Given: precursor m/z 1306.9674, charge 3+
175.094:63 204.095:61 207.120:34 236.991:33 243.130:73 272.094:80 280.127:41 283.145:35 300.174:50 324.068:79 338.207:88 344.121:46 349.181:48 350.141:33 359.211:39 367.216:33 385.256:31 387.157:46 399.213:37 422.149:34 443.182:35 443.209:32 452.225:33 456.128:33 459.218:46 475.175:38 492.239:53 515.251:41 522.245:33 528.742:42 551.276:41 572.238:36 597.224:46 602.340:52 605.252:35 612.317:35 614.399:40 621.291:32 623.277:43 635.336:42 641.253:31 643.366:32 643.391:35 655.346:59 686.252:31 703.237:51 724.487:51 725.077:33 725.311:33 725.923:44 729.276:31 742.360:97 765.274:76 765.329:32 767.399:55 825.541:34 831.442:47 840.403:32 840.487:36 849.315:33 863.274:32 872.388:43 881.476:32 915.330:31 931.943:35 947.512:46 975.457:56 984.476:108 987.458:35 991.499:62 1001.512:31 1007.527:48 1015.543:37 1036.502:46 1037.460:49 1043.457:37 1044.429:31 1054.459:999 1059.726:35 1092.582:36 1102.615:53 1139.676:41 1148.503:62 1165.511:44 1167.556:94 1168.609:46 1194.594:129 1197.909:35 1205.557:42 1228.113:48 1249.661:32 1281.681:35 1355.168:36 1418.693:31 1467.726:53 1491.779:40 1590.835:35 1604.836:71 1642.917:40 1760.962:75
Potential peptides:
* ELLASADFHPIPSIIGVNNDEYGWIIPSSMTTTDSK, 90%
Molecular formula: C175H268N42O58S
Error: -5.9 ppm
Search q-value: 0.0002
From protein: Carboxylic ester hydrolase (Ces2h, Q32Q55)
Location: 324-359
Observed mass: 3917.880 Da
Stretches of unproven order: E1-L2, L3-H9, P10-I11, P12-I14, I15-G16, N18-I25, P27-T31, T32-K36
Explained peaks: y5 at 551.276 | y10 at 1054.459 | y11 at 1167.556 | b2 at 243.130 | b9 at 984.476 | b11 at 1194.594 | b14 at 1491.779 | b16++ at 831.442 | b17 at 1760.962 | y7-H2O at 765.329 | y10-NH3 at 1037.460 | y22-H2O++ at 1205.557 | b3-H2O at 338.207 | internal NND at 344.121

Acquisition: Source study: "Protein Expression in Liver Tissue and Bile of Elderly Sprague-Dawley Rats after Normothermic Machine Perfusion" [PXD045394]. The sample comes from Rattus norvegicus. Conditions of this sample: strain: Sprague-Dawley; material: liver tissue. Protein cleavage by trypsin. MS used: impact II.